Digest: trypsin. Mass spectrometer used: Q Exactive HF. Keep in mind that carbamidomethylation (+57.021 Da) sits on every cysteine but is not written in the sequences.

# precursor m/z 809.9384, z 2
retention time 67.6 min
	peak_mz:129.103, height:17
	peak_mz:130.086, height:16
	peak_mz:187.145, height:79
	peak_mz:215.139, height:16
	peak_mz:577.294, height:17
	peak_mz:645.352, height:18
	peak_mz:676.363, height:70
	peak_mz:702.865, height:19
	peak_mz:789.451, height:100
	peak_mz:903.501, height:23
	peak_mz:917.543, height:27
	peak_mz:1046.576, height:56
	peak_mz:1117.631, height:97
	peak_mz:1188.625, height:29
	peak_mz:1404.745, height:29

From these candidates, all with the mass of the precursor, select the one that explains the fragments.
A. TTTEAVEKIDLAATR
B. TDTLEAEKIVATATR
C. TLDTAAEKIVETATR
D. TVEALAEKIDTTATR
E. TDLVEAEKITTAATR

C
Series b and y, matched ions: 0 for A, 0 for B, 10 for C, 1 for D and 1 for E.

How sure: secure
Explained peaks: 187.15 = a2+, 215.14 = b2+, 577.29 = y5+, 645.35 = y12++, 676.36 = y6+, 702.87 = y13++, 789.45 = y7+, 917.54 = y8+, 1046.58 = y9+, 1117.63 = y10+, 1404.75 = y13+